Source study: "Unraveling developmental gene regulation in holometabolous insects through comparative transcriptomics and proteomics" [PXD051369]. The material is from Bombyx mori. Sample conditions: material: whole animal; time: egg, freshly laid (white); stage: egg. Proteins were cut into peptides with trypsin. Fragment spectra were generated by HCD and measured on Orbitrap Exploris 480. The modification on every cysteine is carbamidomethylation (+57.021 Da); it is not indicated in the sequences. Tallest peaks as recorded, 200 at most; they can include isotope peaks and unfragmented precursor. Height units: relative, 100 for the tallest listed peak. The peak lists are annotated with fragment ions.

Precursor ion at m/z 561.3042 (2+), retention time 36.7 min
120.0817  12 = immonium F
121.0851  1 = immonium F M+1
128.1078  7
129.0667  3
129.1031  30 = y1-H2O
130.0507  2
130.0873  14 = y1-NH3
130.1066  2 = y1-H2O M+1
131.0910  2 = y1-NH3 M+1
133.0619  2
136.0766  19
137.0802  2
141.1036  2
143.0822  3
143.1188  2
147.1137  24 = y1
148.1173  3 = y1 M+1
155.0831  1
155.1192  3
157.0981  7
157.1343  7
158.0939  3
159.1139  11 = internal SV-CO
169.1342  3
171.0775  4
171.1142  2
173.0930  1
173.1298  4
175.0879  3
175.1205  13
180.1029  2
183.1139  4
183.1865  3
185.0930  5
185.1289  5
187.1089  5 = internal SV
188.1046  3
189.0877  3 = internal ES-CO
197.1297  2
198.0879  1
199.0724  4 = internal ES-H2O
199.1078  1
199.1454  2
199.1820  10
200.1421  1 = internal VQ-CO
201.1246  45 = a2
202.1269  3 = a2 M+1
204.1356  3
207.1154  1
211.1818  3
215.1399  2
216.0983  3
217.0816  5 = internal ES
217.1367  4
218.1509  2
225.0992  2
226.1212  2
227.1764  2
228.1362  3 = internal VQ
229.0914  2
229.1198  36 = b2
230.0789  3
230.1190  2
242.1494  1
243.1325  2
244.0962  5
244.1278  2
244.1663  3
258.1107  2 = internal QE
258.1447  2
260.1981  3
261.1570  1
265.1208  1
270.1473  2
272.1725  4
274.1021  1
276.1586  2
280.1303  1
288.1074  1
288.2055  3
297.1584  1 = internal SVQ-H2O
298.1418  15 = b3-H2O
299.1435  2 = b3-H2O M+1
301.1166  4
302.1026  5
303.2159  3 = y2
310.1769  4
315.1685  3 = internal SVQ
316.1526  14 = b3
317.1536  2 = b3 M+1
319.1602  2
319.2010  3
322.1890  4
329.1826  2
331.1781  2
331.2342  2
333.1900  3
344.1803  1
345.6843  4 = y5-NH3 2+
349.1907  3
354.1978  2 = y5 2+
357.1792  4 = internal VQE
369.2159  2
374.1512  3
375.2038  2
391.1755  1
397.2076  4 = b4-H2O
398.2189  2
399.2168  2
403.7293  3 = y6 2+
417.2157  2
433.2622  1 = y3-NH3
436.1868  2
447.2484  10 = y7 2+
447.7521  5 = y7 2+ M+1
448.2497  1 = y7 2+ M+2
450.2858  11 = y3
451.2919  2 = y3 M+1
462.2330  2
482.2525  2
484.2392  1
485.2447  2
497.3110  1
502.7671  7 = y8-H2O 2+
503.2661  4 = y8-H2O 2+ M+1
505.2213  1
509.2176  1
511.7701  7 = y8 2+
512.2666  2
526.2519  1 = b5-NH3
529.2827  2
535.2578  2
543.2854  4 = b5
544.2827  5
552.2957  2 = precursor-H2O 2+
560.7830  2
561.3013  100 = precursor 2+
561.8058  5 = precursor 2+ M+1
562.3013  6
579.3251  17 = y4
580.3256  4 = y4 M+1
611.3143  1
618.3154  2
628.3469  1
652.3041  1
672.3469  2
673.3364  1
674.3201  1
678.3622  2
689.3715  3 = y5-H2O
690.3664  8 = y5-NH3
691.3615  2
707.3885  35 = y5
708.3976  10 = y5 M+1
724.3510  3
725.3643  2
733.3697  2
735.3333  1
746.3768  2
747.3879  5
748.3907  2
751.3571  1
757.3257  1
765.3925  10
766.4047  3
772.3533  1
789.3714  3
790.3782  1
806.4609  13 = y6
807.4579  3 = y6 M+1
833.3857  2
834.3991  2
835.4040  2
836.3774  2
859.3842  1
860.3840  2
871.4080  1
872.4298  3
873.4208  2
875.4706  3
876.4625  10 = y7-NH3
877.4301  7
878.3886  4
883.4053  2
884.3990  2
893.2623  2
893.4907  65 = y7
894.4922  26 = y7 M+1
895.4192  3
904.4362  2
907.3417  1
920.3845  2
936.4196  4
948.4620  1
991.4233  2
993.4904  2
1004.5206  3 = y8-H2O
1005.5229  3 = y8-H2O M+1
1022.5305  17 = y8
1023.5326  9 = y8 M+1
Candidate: VESVQEFRK
Conf.: very high, 99%
Molecular formula: C49H80N14O16; Theoretical neutral mass: 1120.5877 Da; Explained intensity: 63%; Bonds covered: 8 of 8; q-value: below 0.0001; Organism: Bombyx mori